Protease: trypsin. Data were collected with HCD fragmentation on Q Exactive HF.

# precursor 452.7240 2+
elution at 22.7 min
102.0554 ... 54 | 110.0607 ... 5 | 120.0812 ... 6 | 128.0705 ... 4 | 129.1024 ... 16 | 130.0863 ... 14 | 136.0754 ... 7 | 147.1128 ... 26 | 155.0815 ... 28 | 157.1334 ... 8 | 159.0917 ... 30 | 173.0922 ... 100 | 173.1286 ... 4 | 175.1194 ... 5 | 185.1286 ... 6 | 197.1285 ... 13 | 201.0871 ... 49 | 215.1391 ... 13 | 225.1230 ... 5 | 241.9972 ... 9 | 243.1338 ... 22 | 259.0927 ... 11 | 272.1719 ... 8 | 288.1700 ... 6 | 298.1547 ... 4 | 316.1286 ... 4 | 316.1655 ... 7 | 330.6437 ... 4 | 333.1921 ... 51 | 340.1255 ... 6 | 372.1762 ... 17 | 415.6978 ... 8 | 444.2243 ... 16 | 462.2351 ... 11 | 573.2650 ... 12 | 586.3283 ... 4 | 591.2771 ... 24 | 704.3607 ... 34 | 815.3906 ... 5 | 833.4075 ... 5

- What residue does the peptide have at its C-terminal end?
  K, that is, lysine.

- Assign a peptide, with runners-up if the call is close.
  AEIEEWK
Confidence in the match: 99%

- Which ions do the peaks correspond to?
  immonium E	102.06
y1-H2O	129.10
y1-NH3	130.09
y1	147.11
immonium W	159.09
a2	173.09
b2	201.09
internal EI-CO	215.14
internal EI-H2O	225.12
internal EI	243.13
internal EE	259.09
internal EW	316.13
y2-NH3	316.17
y2	333.19
internal EIE	372.18
y3-H2O	444.22
y3	462.24
y4-H2O	573.27
y4	591.28
y5	704.36
y6-H2O	815.39
y6	833.41

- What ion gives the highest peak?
  The peak at m/z 173.0922 comes from a2, that is, the first 2 residues (AE), charge 1+, minus CO.

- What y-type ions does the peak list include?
  y1, y2, y3, y4, y5 and y6.

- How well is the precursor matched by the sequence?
  The error is -0.4 ppm relative to the theoretical m/z of 452.7242.

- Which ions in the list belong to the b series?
  b2.